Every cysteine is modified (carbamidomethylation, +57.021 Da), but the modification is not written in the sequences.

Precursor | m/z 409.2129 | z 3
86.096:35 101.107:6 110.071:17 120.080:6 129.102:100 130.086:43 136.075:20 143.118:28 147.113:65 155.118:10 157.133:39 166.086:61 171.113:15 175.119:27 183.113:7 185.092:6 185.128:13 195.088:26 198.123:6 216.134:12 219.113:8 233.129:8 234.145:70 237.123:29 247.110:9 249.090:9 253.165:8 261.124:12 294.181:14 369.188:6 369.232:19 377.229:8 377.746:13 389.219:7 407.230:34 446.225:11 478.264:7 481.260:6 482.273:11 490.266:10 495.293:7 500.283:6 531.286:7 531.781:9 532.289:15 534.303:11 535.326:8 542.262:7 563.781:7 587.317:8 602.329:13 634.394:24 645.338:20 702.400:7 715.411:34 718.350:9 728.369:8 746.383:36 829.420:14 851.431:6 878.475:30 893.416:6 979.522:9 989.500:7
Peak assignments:
y1 +K: 147.113
y2 +S: 234.145
y4 +PD: 446.225
y5 +R: 602.329
y6 +L: 715.411
y7 +Y: 878.475
y8 +T: 979.522
y8^2: 490.266
y9^2 +M(ox): 563.781
b2 +VM(ox): 247.110
y1-18: 129.102
y1-17: 130.086
y2-18: 216.134
y3-18^2: 166.086
y8-18^2: 481.260
y9-64^2: 531.781
b2-64: 183.113
a2: 219.113
RPD internal: 369.188
LRPD internal: 482.273
TYLR internal: 534.303
imm(L/I): 86.096
imm(K): 101.107
imm(Y): 136.075
Leading candidate: VM(ox)TYLRPDSK
P(correct): 99%
Modified residues: oxidation on M2 | Theoretical neutral mass: 1224.6173 Da | Taxon: Prevotella intermedia | Neutral mass: 1224.617 Da | Residues whose order the peaks leave open: P7-D8

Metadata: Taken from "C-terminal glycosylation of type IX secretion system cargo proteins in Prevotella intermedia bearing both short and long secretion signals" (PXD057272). Sample: Prevotella intermedia ATCC 25611 = DSM 20706. Experimental condition: strain: ATCC 25611; medium: brain-heart infusion and tryptic soy broth with hemin, vitamin K and cysteine; time: 24 h growth. The digest was prepared with trypsin. The experiment used Orbitrap Fusion Lumos as its mass spectrometer.